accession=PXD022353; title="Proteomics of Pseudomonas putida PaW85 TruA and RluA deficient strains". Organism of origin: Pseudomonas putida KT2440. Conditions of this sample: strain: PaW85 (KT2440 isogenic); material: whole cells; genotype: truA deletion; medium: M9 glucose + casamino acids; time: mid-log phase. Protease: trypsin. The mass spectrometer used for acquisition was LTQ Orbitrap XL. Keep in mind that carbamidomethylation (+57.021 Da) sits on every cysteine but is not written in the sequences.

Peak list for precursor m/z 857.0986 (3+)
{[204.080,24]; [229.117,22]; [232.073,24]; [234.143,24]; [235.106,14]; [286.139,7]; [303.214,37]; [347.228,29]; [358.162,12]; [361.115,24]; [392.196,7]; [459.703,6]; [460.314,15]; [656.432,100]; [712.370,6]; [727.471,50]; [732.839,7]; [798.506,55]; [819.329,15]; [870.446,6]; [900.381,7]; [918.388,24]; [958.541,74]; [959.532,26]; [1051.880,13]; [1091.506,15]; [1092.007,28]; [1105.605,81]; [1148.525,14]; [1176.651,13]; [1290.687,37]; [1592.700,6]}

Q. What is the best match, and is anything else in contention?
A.
1. CAEGSSVAGVFTLNAFCAAPVILSK (0.99)

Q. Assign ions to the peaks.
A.
  204.080 a2
  232.073 b2
  234.143 y2
  347.228 y3
  361.115 b3
  460.314 y4
  656.432 y6
  727.471 y7
  798.506 y8
  819.329 b9
  900.381 b10-H2O
  918.388 b10
  958.541 y9
  1105.605 y10
  1176.651 y11
  1290.687 y12

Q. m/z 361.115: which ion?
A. What appears at m/z 361.115 is b3, namely the first 3 residues (CAE), charge 1+.

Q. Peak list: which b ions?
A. b2, b3, b9 and b10.